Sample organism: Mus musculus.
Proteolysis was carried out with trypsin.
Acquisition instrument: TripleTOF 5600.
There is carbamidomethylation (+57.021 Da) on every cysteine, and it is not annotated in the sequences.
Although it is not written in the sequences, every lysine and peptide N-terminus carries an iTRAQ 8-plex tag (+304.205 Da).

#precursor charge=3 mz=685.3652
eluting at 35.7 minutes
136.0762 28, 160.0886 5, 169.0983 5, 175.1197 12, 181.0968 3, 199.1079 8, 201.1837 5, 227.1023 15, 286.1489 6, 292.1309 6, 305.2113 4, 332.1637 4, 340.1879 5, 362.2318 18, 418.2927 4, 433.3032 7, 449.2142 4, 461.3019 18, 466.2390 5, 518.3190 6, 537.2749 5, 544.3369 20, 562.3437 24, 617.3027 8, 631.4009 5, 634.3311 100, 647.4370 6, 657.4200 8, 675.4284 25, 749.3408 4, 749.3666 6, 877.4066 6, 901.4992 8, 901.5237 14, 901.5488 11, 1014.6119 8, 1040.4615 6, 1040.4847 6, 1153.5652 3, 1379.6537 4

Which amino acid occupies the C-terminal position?
Arginine [R].

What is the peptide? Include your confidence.
GVTLPELYQDPAYQR (0.99)

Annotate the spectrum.
y1 175.1197, y3 466.2390, y4 537.2749, y5 634.3311, y6 749.3666, y7 877.4066, y8 1040.4847, y9 1153.5652, y11 1379.6537, b1 362.2318, b2 461.3019, b3 562.3437, b4 675.4284, b6 901.5237, b7 1014.6119, y2-NH3 286.1489, y3-NH3 449.2142, y5-NH3 617.3027, b3-H2O 544.3369, b4-H2O 657.4200, a2 433.3032, a4 647.4370, PA internal 169.0983, PE-CO internal 199.1079, PE internal 227.1023, LPE internal 340.1879, imm. Y 136.0762, tag ion 305.2113

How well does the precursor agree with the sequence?
Calculation gives m/z 685.3668, hence an error of -2.4 ppm.

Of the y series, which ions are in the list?
y1, y3, y4, y5, y6, y7, y8, y9 and y11.

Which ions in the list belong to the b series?
b1, b2, b3, b4, b6 and b7.

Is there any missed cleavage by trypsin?
No, none.